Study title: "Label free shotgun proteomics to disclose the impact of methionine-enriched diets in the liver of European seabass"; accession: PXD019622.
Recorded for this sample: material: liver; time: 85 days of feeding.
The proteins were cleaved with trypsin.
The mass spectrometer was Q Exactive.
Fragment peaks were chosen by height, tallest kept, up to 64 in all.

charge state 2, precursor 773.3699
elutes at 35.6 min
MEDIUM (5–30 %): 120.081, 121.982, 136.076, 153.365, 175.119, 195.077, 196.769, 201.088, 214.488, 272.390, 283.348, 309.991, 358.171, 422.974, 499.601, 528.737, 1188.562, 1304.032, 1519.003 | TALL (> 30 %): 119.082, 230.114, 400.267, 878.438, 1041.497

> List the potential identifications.
1) TQQFYYEADPKR (near certain)

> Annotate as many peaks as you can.
175.12 [y1]; 400.27 [y3]; 878.44 [y7]; 1041.50 [y8]; 1188.56 [y9]; 230.11 [b2]; 358.17 [b3]; 201.09 [EA internal]; 120.08 [imm(F)]; 136.08 [imm(Y)]